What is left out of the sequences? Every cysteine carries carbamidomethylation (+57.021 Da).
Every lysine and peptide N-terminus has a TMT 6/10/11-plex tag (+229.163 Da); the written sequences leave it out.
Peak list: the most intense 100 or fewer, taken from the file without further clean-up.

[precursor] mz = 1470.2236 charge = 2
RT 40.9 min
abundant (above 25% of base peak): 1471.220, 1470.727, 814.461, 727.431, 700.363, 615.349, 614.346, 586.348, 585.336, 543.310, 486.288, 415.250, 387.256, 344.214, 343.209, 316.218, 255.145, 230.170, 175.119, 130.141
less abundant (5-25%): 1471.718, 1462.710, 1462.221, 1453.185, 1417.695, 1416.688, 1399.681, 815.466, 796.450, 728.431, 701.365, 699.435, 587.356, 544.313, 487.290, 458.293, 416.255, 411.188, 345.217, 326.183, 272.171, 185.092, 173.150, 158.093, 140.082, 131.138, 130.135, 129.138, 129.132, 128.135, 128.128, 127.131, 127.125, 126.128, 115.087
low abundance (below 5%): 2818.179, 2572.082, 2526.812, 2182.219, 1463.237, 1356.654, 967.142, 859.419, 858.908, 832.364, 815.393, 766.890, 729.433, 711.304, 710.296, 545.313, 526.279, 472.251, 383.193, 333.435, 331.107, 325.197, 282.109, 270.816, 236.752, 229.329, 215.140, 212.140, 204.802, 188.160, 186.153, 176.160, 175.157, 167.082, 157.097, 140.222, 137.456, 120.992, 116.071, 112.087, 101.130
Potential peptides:
1. NAAGAISPPSEPSDAITCRDDLEAPR: 0.99
Elemental formula: C119[13C]4H200N35[15N]O45S; Mass error: +1.1 ppm; Share of listed intensity explained: 84%; Bond coverage: 15 of 25; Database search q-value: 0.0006; Taxon: Mus musculus
Identified fragments: 112.087 imm. R-NH3 | 126.128 tag reporter | 127.125 tag reporter | 127.131 tag reporter | 128.128 tag reporter | 128.135 tag reporter | 129.132 tag reporter | 129.138 tag reporter | 130.135 tag reporter | 130.141 tag reporter | 131.138 tag reporter | 157.097 SP-CO internal | 158.093 y1-NH3 | 167.082 SP-H2O internal | 175.119 y1 | 185.092 SP internal | 215.140 IT internal | 230.170 tag ion | 255.145 y2-NH3 | 272.171 y2 | 316.218 a1 | 325.197 y3-H2O | 326.183 y3-NH3 | 343.209 y3 | 344.214 b1 | 345.217 b1 iso1 | 387.256 a2 | 411.188 PPSE internal | 415.250 b2 | 416.255 b2 iso1 | 458.293 a3 | 472.251 y4 | 486.288 b3 | 487.290 b3 iso1 | 526.279 b4-NH3 | 543.310 b4 | 544.313 b4 iso1 | 545.313 b4 iso2 | 585.336 y5 | 586.348 a5 | 587.356 a5 iso1 | 614.346 b5 | 615.349 b5 iso1 | 699.435 a6 | 700.363 y6 | 701.365 y6 iso1 | 727.431 b6 | 728.431 b6 iso1 | 729.433 b6 iso2 | 796.450 b7-H2O | 814.461 b7 | 815.393 y7 | 815.466 b7 iso1 | 1416.688 y12 | 1417.695 y12 iso1

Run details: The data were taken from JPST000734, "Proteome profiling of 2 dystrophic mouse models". The sample was sourced from Mus musculus. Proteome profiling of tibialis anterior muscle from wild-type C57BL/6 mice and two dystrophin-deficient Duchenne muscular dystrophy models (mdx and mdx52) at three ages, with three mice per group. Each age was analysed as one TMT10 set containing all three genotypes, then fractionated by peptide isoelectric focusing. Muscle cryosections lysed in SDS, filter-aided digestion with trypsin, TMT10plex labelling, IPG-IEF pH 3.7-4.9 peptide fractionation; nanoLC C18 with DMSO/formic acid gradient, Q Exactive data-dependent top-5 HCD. The sample: strain: C57BL/6 background; material: tibialis anterior muscle; health: mixed: healthy and Duchenne muscular dystrophy models; multiplexed genotypes: wild type, mdx, mdx52 (3 mice each); fraction: IEF fraction 22. Protein digestion was performed with trypsin. Fragmentation by HCD; spectra measured on Q Exactive.